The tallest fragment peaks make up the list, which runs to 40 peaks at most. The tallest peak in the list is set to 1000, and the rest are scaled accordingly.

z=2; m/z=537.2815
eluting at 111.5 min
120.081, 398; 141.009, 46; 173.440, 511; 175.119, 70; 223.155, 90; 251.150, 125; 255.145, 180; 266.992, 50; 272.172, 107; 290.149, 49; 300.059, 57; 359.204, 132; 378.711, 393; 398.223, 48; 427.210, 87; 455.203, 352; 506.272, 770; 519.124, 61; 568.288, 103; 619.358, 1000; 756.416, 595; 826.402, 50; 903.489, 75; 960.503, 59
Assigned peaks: y1 = 175.119, y2 = 272.172, y3 = 359.204, y4 = 506.272, y5 = 619.358, y6 = 756.416, y6^2 = 378.711, y7 = 903.489, y8 = 960.503, b4 = 455.203, b5 = 568.288, y2-NH3 = 255.145, a3 = 290.149, a4 = 427.210, int HL-CO = 223.155, int HL = 251.150, imm. F = 120.081
Likeliest peptide: (ac)-AGFHLFSPR 99%
Mods: acetylation on the N-terminus | Monoisotopic mass: 1072.5454 Da | Matched intensity: 85% | Neutral mass: 1072.548 Da

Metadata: In terms of species, the sample is from Mus musculus. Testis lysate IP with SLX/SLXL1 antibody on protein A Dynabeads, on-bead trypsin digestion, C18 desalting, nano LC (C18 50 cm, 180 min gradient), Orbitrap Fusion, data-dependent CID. enzyme=trypsin. The fragmentation method was HCD.